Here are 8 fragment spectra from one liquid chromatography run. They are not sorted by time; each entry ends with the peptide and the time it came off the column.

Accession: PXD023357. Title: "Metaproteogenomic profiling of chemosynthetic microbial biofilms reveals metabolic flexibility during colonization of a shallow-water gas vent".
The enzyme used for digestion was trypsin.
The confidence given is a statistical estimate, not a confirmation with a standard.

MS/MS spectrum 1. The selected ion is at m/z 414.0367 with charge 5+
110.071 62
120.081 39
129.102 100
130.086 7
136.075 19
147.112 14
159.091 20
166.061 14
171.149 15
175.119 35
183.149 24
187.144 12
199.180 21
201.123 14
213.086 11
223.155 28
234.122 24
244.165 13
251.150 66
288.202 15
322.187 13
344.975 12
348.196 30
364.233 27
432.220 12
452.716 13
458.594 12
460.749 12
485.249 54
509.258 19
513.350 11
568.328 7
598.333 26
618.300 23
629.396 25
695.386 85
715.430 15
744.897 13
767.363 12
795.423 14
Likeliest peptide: LLHITDTHAQLKPIYFR
Certainty: fairly confident
Also possible: nothing close
Assigned peaks: 110.071 -> Imm-H | 120.081 -> Imm-F | 136.075 -> Imm-Y | 175.119 -> y(1) | 199.180 -> a(2) | 223.155 -> int LH-CO | 251.150 -> int LH | 322.187 -> y(2) | 348.196 -> y(5)++ | 364.233 -> b(3) | 458.594 -> y(11)+++ | 485.249 -> y(3) | 568.328 -> y(9)++ | 598.333 -> y(4) | 695.386 -> y(5) | 744.897 -> y(12)++ | 795.423 -> y(13)++
RT (min): 115.1

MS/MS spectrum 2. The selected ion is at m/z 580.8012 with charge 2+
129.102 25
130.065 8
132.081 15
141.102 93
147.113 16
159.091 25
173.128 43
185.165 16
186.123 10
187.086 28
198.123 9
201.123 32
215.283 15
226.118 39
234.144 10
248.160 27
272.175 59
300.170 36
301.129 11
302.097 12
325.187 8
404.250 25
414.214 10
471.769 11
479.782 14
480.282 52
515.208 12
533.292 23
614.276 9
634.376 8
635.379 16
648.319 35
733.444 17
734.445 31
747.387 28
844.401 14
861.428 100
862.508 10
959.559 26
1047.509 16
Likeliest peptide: LWNVDEGVTK
Certainty: confident
Also possible: nothing close
Assigned peaks: 129.102 -> y(1)-H2O | 147.113 -> y(1) | 159.091 -> Imm-W | 173.128 -> int VT-CO | 201.123 -> int VT | 248.160 -> y(2) | 272.175 -> a(2) | 300.170 -> b(2) | 301.129 -> int WN | 302.097 -> int DEG | 404.250 -> y(4) | 414.214 -> b(3) | 533.292 -> y(5) | 648.319 -> y(6) | 747.387 -> y(7) | 844.401 -> y(8)-NH3 | 861.428 -> y(8) | 1047.509 -> y(9)
RT (min): 87.3

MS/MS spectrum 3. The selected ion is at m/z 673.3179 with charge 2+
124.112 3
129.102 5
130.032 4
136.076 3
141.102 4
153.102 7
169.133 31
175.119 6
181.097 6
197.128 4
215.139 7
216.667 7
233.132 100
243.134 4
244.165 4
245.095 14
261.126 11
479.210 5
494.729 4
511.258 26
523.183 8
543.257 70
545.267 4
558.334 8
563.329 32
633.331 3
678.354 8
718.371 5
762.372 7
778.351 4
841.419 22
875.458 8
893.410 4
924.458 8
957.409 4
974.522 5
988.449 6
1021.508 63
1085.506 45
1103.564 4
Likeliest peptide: M(+15.99)IPM(+15.99)YDYRPK
Certainty: confident
Also possible: nothing close
Assigned peaks: 129.102 -> y(1)-H2O | 136.076 -> Imm-Y | 197.128 -> b(2)-CH4SO | 233.132 -> a(2) | 244.165 -> y(2) | 245.095 -> int PM(+15.99) | 261.126 -> b(2) | 494.729 -> y(7)++ | 511.258 -> y(8)-CH4SO++ | 523.183 -> int PM(+15.99)YD | 543.257 -> y(8)++ | 563.329 -> y(4) | 678.354 -> y(5) | 841.419 -> y(6) | 924.458 -> y(7)-CH4SO | 988.449 -> y(7) | 1021.508 -> y(8)-CH4SO | 1085.506 -> y(8)
RT (min): 60.7

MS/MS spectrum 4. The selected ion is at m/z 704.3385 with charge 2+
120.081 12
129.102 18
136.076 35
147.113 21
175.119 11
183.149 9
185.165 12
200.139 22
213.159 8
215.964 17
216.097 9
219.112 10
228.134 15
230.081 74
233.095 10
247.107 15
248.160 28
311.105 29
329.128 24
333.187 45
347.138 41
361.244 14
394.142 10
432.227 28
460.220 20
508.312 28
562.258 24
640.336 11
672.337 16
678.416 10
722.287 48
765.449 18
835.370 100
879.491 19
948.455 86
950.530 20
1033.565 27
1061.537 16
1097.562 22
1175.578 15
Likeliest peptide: YM(+15.99)M(+15.99)ANSGIFLTK
Certainty: confident
Also possible: nothing close
Assigned peaks: 120.081 -> Imm-F | 129.102 -> y(1)-H2O | 136.076 -> Imm-Y | 147.113 -> y(1) | 247.107 -> b(2)-CH4SO | 248.160 -> y(2) | 311.105 -> b(2) | 361.244 -> y(3) | 394.142 -> b(3)-CH4SO | 508.312 -> y(4) | 672.337 -> p-CH4SO++ | 678.416 -> y(6) | 765.449 -> y(7) | 879.491 -> y(8) | 950.530 -> y(9) | 1033.565 -> y(10)-CH4SO | 1097.562 -> y(10)
RT (min): 92.0

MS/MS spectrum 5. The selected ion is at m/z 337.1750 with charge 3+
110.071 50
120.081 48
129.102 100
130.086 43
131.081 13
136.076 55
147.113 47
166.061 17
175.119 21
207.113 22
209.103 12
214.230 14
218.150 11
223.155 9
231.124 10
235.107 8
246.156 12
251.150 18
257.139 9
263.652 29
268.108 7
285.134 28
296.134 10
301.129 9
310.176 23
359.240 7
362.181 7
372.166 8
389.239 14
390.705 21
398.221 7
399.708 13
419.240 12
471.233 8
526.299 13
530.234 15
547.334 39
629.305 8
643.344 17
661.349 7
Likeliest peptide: ASAHYAVYK
Certainty: confident
Also possible: nothing close
Assigned peaks: 110.071 -> Imm-H | 129.102 -> y(1)-H2O | 130.086 -> y(1)-NH3 | 131.081 -> a(2) | 136.076 -> Imm-Y | 147.113 -> y(1) | 296.134 -> int SAH | 310.176 -> y(2) | 372.166 -> int AHY | 390.705 -> y(6)++ | 471.233 -> int HYAV | 530.234 -> b(5) | 643.344 -> y(5)
RT (min): 40.9

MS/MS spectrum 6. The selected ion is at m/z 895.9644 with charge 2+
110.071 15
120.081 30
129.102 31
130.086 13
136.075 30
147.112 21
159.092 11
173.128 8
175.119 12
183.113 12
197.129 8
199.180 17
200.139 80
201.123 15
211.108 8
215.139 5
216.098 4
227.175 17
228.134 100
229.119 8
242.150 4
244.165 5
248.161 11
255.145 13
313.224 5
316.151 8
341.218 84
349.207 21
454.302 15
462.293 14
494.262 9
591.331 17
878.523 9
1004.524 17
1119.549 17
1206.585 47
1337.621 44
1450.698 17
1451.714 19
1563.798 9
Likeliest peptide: NILLMSDGDQIELTTK
Certainty: confident
Also possible: nothing close
Assigned peaks: 129.102 -> y(1)-H2O | 130.086 -> y(1)-NH3 | 147.112 -> y(1) | 197.129 -> int LT-H2O | 199.180 -> int IL-CO | 200.139 -> a(2) | 211.108 -> b(2)-NH3 | 215.139 -> int LT | 227.175 -> int IL | 228.134 -> b(2) | 242.150 -> int QI | 248.161 -> y(2) | 313.224 -> a(3) | 341.218 -> b(3) | 349.207 -> y(3) | 454.302 -> b(4) | 462.293 -> y(4) | 591.331 -> y(5) | 1004.524 -> y(9) | 1119.549 -> y(10) | 1206.585 -> y(11) | 1337.621 -> y(12) | 1450.698 -> y(13) | 1563.798 -> y(14)
RT (min): 132.4

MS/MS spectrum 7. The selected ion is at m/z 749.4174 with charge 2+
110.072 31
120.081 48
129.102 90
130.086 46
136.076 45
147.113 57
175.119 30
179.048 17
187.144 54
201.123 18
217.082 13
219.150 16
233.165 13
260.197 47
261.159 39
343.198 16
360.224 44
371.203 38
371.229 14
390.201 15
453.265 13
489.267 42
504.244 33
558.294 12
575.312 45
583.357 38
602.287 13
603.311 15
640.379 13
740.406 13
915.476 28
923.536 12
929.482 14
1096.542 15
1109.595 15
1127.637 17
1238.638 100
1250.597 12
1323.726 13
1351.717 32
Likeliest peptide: RVDLVGPSVGEELK
Certainty: confident
Also possible: nothing close
Assigned peaks: 129.102 -> y(1)-H2O | 130.086 -> y(1)-NH3 | 147.113 -> y(1) | 260.197 -> y(2) | 371.203 -> b(3) | 371.229 -> y(3)-H2O | 453.265 -> b(9)-H2O++ | 583.357 -> b(5) | 640.379 -> b(6) | 740.406 -> p-H2O++ | 915.476 -> y(9) | 923.536 -> b(9) | 1109.595 -> b(11) | 1127.637 -> y(11) | 1238.638 -> b(12) | 1323.726 -> y(13)-H2O | 1351.717 -> b(13)
RT (min): 95.3

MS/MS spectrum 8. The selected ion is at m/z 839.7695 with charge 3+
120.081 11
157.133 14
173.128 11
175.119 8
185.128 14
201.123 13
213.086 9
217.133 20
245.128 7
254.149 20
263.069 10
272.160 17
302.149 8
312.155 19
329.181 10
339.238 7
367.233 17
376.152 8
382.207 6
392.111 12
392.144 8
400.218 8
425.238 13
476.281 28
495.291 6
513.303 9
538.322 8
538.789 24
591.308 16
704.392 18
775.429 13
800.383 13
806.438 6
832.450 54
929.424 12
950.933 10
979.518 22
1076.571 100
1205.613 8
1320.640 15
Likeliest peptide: ALSINPEVLLM(+15.99)DEPFGALDSLTR
Certainty: confident
Also possible: nothing close
Assigned peaks: 120.081 -> Imm-F | 157.133 -> a(2) | 173.128 -> int LS-CO | 175.119 -> y(1) | 185.128 -> b(2) | 201.123 -> int LS | 217.133 -> int PF-CO | 245.128 -> int PF | 254.149 -> b(3)-H2O | 263.069 -> int M(+15.99)D | 272.160 -> b(3) | 302.149 -> int PFG | 367.233 -> b(4)-H2O | 376.152 -> int LM(+15.99)D | 392.111 -> int M(+15.99)DE | 476.281 -> y(4) | 538.789 -> y(10)++ | 591.308 -> y(5) | 704.392 -> y(6) | 775.429 -> y(7) | 806.438 -> b(8)-H2O | 832.450 -> y(8) | 979.518 -> y(9) | 1076.571 -> y(10) | 1205.613 -> y(11) | 1320.640 -> y(12)
RT (min): 158.9